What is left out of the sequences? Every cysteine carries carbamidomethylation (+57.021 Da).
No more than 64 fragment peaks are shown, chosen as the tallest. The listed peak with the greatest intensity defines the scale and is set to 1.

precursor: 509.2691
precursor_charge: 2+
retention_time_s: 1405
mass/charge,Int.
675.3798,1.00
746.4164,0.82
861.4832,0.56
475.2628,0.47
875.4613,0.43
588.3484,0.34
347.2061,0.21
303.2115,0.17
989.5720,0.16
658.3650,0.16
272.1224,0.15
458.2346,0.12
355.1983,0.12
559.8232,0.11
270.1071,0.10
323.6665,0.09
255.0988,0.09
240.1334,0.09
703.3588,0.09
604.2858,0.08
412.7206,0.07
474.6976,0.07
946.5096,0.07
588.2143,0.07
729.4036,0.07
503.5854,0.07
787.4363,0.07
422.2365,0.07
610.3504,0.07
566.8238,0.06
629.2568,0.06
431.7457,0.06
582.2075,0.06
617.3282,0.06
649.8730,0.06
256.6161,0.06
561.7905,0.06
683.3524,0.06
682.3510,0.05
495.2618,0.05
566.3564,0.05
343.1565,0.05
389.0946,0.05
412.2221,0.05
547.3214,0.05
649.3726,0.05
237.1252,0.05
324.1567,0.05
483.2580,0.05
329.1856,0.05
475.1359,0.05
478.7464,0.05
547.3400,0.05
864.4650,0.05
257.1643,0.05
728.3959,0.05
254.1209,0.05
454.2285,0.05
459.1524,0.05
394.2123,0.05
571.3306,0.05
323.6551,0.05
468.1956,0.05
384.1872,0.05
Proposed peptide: AAEASIQTAR 99%
PTMs: none
Molecular formula: C41H72N14O16
Error: -1.4 ppm
Matched intensity: 46%
Cleavages seen: 6 of 9
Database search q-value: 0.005
Protein: ATP synthase subunit b (atpF, A0A0H3C3F7)
Location: 131-140
Species: Caulobacter vibrioides
Stretches of unproven order: T8-R10
Matched peaks: 272.1224 -> b(3), 329.1856 -> y(6)-H2O 2+, 347.2061 -> y(3), 458.2346 -> y(4)-NH3, 475.2628 -> y(4), 588.3484 -> y(5), 675.3798 -> y(6), 746.4164 -> y(7), 875.4613 -> y(8)

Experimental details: Species sampled: Caulobacter vibrioides NA1000. Proteolysis was carried out with trypsin. Measured on timsTOF Pro.